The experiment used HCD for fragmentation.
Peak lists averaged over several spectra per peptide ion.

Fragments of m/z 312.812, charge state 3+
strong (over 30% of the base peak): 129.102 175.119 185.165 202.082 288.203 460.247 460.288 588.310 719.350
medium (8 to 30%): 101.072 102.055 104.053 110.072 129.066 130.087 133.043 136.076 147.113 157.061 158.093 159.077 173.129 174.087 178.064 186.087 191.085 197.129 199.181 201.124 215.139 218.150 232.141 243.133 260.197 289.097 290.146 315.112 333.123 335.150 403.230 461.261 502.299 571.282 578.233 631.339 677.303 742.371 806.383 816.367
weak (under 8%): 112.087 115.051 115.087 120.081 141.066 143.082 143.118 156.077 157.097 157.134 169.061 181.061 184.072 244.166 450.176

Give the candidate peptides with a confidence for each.
NSM[Oxidation]QGDIR
Match confidence: 0.99
Runners-up: -

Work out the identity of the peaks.
imm. Q (101.072), imm. M (104.053), imm. R-NH3 (112.087), y1-NH3 (158.093), a2 (174.087), y1 (175.119), b2-H2O (184.072), b2 (202.082), y2 (288.203), int(M[Oxidation]QG) (333.123), y3 (403.230), y4 (460.247), y5-NH3 (571.282), y5 (588.310)

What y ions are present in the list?
y1, y2, y3, y4 and y5.

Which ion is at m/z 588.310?
The ion y5 gives the peak at m/z 588.310; it corresponds to the last 5 residues (QGDIR), charge 1+.